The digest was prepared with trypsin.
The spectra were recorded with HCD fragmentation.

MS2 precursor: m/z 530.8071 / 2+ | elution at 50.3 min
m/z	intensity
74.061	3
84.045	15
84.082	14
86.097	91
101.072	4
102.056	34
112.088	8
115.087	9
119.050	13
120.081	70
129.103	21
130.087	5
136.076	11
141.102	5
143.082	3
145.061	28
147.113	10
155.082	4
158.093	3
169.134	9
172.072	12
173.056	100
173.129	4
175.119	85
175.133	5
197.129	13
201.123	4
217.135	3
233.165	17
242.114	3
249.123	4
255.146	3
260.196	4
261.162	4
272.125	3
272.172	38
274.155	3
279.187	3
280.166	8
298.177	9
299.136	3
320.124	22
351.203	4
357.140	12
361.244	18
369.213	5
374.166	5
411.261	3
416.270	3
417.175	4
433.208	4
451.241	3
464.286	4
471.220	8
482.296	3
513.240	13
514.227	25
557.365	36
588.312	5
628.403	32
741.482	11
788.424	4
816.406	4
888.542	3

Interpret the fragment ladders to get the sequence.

The precursor's neutral mass is 1059.600 Da, given m/z 530.8071 and charge 2+.

y ions, from the C-terminus, starting at water plus a proton (19.018):
y1 147.113: +128.095 = K
y2 260.196: +113.083 = L/I
y3 361.244: +101.048 = T
y5 557.365: +196.121 = a gap consistent with P + V
y6 628.403: +71.038 = A
y7 741.482: +113.079 = L/I
MH+ minus the last y ion: 319.12 = residues left unassigned

b ions: N-terminus first, starting mass one proton (1.007):
b? 173.056: +172.049 = a gap consistent with D + G
b? 320.124: +147.068 = F
b? 433.208: +113.084 = L/I

Together the steps give {172.049}FLA{196.121}TLK, with each open stretch written as its mass. L stands for leucine or isoleucine, which have the same mass.

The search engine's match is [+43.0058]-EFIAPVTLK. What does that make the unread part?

Gap 172.049 -> [+43.0058]-E (172.048)
Gap 196.121 -> PV (196.121)
The whole peptide comes to 1059.596 Da, against 1059.600 measured.

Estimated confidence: high, 99%
Matched peaks:
147.113 y1
260.196 y2
361.244 y3
557.365 y5
279.187 y5 2+
628.403 y6
741.482 y7
173.056 b1
320.124 b2
433.208 b3
129.103 y1-H2O
130.087 y1-NH3
145.061 a1
169.134 PV-CO internal
173.129 VT-CO internal
197.129 PV internal
201.123 VT internal
233.165 FI-CO internal
261.162 FI internal
280.166 PVT-H2O internal
298.177 PVT internal
369.213 APVT internal
411.261 PVTL internal
74.061 T immonium
84.045 E-H2O immonium
84.082 K-NH3 immonium
86.097 L/I immonium
102.056 E immonium
120.081 F immonium